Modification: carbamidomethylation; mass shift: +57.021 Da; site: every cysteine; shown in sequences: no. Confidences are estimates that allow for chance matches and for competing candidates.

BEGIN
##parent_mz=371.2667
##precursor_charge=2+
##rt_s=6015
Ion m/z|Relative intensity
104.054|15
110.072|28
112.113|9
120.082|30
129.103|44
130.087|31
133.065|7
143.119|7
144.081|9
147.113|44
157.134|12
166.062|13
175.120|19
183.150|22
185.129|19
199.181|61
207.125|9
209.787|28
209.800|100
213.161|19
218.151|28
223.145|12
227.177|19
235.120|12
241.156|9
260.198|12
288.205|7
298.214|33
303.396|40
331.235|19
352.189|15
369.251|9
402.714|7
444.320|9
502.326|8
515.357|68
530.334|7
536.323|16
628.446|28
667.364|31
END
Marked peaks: y(5) 515.357, a(2) 199.181, y(1)-H2O 129.103, y(1) 147.113, b(3) 298.214, y(1)-NH3 130.087, y(6) 628.446, y(2) 218.151, y(3) 331.235, b(2) 227.177, int. ALLA 369.251, y(4) 444.320
Peptide call: LLALLAK (almost certain, 99%)
Modifications: none
Molecular formula: C36H68N8O8
Precursor error: +3.8 ppm
Backbone bonds with an ion: 6 of 6
Residues the ladder does not order: none

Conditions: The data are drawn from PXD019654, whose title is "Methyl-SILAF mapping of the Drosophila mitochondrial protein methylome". The sample is from Drosophila melanogaster. The peptides come from proteins digested with trypsin. Precursor fragmentation: HCD.